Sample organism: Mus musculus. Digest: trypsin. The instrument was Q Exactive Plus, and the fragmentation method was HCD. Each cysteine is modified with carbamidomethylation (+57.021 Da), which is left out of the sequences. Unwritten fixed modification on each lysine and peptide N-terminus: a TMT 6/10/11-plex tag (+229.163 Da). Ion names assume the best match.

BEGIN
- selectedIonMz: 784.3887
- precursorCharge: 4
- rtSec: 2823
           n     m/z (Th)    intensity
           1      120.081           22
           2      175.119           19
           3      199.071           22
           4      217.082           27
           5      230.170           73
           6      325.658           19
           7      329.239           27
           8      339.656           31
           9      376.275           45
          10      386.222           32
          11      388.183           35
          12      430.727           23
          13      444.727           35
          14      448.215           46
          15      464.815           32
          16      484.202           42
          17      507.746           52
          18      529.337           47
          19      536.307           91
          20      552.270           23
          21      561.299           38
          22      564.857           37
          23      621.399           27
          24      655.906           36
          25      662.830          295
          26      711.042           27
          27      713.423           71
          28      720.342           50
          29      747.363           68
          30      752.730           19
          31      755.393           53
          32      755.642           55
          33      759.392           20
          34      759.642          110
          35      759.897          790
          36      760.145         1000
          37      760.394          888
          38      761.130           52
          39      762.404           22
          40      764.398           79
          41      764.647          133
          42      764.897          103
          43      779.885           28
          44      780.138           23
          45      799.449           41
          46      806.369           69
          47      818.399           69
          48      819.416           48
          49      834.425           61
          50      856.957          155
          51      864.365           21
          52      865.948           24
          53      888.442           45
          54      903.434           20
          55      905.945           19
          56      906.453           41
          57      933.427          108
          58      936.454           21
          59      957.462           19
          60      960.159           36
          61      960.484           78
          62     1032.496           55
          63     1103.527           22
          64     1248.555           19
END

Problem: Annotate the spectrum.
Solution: 120.081 imm F | 230.170 tag ion | 329.239 b1+ | 376.275 y1+ | 444.727 y6-H2O++ | 464.815 b4++ | 529.337 b5++ | 536.307 y2+ | 564.857 b6++ | 621.399 b7++ | 655.906 b8-H3PO4++ | 662.830 y9++ | 713.423 b9-H3PO4++ | 720.342 y10++ | 759.897 precursor-H3PO4++++ | 760.145 precursor-H3PO4++++ 13C | 760.394 precursor-H3PO4++++ 13C2 | 762.404 b9++ | 779.885 precursor-H2O++++ | 780.138 precursor-NH3++++ | 799.449 b11-H3PO4++ | 806.369 y12++ | 819.416 y5+ | 856.957 b12-H3PO4++ | 888.442 y6-H2O+ | 905.945 b12++ | 906.453 y6+

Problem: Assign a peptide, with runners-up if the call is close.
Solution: VLKEEALS[+79.9663]DGDDFRDSPADCK
How sure: 99%

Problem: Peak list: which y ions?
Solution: y1, y2, y5, y6, y9, y10 and y12.